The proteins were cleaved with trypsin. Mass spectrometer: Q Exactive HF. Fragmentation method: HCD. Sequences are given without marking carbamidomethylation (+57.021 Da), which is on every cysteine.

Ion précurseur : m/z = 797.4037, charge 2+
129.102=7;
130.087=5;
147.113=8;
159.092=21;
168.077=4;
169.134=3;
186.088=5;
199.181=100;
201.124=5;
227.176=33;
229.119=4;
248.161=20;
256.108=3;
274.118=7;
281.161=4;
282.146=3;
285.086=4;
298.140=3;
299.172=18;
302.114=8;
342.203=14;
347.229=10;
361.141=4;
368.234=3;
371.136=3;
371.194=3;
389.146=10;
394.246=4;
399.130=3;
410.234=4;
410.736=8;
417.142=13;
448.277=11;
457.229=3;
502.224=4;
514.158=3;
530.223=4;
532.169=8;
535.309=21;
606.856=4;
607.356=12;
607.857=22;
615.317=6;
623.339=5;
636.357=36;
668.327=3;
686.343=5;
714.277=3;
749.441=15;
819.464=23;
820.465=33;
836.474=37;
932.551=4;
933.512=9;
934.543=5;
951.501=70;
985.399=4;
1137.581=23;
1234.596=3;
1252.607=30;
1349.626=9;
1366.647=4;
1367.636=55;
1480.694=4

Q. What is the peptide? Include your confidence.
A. LLDN[Deamidated]WDSLTSTVTK
How sure: secure
Next best: none found

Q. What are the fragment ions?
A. [(129.102, "y1-H2O"), (130.087, "y1-NH3"), (147.113, "y1"), (159.092, "imm(W)"), (199.181, "a2"), (201.124, "int SL"), (227.176, "b2"), (229.119, "int LD"), (248.161, "y2"), (274.118, "int N[Deamidated]W-CO"), (302.114, "int N[Deamidated]W"), (342.203, "b3"), (347.229, "y3"), (371.136, "int WDS-H2O"), (389.146, "int WDS"), (417.142, "int DN[Deamidated]W"), (448.277, "y4"), (457.229, "b4"), (530.223, "int LDN[Deamidated]W"), (532.169, "int DN[Deamidated]WD"), (535.309, "y5"), (636.357, "y6"), (749.441, "y7"), (836.474, "y8"), (951.501, "y9"), (1137.581, "y10"), (1234.596, "y11-H2O"), (1252.607, "y11"), (1349.626, "y12-H2O"), (1367.636, "y12")]

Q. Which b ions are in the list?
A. b2, b3 and b4.

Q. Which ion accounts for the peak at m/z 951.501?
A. Ion: y9. m/z: 951.501. Corresponds to the last 9 residues (DSLTSTVTK), charge 1+.

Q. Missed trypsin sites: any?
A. No site was missed.